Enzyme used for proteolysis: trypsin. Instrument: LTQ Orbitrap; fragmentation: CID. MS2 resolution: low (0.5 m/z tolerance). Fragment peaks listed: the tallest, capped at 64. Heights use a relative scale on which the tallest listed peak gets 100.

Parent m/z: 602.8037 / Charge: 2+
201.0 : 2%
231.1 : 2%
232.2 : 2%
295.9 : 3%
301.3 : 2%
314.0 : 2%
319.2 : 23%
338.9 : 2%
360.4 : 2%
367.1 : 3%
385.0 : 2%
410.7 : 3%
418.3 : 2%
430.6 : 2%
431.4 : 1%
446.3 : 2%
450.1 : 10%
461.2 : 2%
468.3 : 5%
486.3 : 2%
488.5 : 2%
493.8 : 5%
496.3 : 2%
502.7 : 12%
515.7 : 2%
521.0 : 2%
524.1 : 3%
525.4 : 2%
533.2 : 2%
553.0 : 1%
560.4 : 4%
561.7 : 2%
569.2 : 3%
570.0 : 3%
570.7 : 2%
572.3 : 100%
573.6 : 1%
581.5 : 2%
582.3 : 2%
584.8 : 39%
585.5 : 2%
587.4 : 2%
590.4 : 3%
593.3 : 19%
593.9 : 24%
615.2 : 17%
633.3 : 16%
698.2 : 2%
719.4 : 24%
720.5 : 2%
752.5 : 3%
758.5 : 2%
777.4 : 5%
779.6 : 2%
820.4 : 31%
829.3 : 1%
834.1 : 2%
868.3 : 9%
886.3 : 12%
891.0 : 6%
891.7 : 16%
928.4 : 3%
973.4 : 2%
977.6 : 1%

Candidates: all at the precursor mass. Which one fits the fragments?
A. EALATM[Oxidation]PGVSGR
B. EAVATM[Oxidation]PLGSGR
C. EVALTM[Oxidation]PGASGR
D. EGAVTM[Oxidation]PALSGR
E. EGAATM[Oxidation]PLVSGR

A = EALATM[Oxidation]PGVSGR. Matched b and y ion counts: 18 for A, 9 for B, 6 for C, 4 for D and 6 for E.

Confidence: high, 99%
Labelled peaks:
319.2 → y3
572.3 → y6
719.4 → y7
820.4 → y8
410.7 → y8^2
446.3 → y9^2
502.7 → y10^2
314.0 → b3
486.3 → b5
633.3 → b6
886.3 → b9
367.1 → b4-H2O
468.3 → b5-H2O
615.2 → b6-H2O
868.3 → b9-H2O
593.9 → parent-H2O^2
720.5 → y7 M+1